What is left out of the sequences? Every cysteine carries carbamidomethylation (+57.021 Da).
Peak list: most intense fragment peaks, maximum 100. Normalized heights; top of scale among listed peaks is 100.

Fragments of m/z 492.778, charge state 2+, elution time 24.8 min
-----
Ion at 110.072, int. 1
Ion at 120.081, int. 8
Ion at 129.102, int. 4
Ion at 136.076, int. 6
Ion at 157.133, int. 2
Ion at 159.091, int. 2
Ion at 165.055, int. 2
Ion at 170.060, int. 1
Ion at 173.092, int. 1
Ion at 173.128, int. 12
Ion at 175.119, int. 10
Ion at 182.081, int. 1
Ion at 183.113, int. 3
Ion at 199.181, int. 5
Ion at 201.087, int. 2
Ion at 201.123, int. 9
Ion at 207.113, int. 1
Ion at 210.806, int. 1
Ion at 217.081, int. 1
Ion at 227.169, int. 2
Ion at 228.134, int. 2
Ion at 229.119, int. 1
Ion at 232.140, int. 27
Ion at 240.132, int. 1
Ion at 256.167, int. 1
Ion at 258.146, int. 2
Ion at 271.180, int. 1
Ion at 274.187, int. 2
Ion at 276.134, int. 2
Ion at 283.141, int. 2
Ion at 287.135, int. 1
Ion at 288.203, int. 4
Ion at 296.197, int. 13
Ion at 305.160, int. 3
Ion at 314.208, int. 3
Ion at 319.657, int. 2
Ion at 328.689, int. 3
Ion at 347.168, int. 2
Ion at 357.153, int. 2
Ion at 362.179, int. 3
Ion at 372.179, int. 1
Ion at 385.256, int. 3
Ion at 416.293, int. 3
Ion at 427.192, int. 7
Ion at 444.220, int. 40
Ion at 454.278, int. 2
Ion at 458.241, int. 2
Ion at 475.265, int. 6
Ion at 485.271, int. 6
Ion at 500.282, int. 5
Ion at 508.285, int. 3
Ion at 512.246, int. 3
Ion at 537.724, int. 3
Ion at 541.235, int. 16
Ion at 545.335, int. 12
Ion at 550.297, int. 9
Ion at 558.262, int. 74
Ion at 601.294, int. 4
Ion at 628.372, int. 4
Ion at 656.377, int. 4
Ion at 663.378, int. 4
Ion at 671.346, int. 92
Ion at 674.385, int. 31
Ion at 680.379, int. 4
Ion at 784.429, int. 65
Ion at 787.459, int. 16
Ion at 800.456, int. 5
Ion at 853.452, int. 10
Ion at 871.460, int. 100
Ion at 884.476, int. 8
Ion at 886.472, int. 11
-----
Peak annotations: 175.119: y1 +R; 232.140: y2 +G; 347.168: y3 +D; 444.220: y4 +P; 558.262: y5 +N; 671.346: y6 +L; 784.429: y7 +L; 871.460: y8 +S; 201.123: b2 +LS; 314.208: b3 +L; 427.192: y4-NH3; 541.235: y5-NH3; 853.452: y8-H2O; 183.113: b2-H2O; 296.197: b3-H2O; 173.128: a2; 228.134: LN internal
Best match: LSLLNPDGR - 0.99
Elemental formula: C42H73N13O14
Matched intensity: 68%
Bond coverage: 8 of 8
Stretches of unproven order: none

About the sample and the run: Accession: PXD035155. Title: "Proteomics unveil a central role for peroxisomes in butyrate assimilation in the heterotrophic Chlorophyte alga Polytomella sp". The sample was taken from Polytomella sp. SAG 198.80. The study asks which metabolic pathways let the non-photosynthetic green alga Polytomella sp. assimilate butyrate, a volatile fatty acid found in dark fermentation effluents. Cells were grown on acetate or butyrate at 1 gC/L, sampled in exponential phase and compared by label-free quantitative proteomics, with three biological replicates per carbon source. Sample details: strain: SAG 198.80; material: cells; medium: HBP medium with butyrate (1 gC/L); time: exponential growth phase. Peptides were generated by digestion with trypsin. Spectra from Q Exactive HF.